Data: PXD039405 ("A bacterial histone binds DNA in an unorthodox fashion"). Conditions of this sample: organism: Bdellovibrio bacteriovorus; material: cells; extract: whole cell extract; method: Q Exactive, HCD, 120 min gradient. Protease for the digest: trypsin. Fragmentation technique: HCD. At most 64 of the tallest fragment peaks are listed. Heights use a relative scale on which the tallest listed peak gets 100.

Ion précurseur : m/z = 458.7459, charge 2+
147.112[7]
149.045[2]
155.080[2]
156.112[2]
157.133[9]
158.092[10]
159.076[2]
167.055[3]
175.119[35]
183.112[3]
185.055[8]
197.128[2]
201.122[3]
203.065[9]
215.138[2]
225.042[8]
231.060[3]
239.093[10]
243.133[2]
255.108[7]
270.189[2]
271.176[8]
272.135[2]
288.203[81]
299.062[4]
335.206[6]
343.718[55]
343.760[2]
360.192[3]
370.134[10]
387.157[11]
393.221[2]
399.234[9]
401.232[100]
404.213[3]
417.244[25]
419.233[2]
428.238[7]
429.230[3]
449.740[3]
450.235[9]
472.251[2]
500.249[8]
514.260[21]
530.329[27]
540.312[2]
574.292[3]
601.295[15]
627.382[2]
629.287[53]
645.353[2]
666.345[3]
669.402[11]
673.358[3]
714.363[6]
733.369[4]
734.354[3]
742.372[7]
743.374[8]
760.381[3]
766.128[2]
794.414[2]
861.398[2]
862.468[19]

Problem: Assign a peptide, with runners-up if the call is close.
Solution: DDRIEIR 0.99

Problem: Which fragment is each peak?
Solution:
| m/z | ion |
|---|---|
| 158.092 | y1-NH3 |
| 175.119 | y1 |
| 203.065 | a2 |
| 215.138 | int(IE-CO) |
| 231.060 | b2 |
| 243.133 | int(IE) |
| 271.176 | y2-NH3 |
| 272.135 | int(DR) |
| 288.203 | y2 |
| 335.206 | y5-NH3^2 |
| 343.718 | y5^2 |
| 370.134 | b3-NH3 |
| 387.157 | b3 |
| 399.234 | y3-H2O |
| 401.232 | y6^2 |
| 417.244 | y3 |
| 449.740 | precursor-H2O^2 |
| 450.235 | precursor-NH3^2 |
| 472.251 | a4 |
| 500.249 | b4 |
| 514.260 | int(DRIE) |
| 530.329 | y4 |
| 601.295 | a5 |
| 629.287 | b5 |
| 669.402 | y5-NH3 |
| 742.372 | b6 |